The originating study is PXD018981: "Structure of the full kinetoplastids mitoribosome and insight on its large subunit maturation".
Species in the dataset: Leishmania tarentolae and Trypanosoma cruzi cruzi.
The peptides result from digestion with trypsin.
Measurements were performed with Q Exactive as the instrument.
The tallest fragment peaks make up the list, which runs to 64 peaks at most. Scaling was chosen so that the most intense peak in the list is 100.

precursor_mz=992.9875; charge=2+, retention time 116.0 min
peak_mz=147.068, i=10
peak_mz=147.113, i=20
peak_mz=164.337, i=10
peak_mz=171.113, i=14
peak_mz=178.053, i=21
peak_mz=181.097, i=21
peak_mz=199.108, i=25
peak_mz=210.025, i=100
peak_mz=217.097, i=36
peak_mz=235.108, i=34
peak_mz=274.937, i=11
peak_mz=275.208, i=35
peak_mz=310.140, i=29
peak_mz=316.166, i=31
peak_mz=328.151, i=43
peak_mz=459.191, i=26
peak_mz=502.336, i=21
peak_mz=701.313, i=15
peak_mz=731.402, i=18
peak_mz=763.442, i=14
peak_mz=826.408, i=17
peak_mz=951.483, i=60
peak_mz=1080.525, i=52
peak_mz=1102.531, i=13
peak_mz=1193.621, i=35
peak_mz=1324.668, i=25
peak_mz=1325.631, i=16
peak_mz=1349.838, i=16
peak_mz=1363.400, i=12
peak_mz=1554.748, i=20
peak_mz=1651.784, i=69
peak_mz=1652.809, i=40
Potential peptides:
1. FSVPTEMLEGYNDNIKK, secure, 99%
Mods: none
Chemical formula: C88H137N21O29S
Intensity explained: 71%
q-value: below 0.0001
Protein match: Uncharacterized protein (LtaPh_2005600, A0A640KEI6)
Organism: Leishmania tarentolae
Peak annotations:
147.11	y1
171.11	internal PT-28
181.10	internal PT-18
199.11	internal PT
217.10	b2-18
235.11	b2
275.21	y2
310.14	internal PTE-18
316.17	b3-18
328.15	internal PTE
459.19	internal PTEM
502.34	y4
701.31	internal PTEMLE
731.40	y6
826.41	y14^2+
951.48	y8
1080.53	y9
1193.62	y10
1324.67	y11
1554.75	y13
1651.78	y14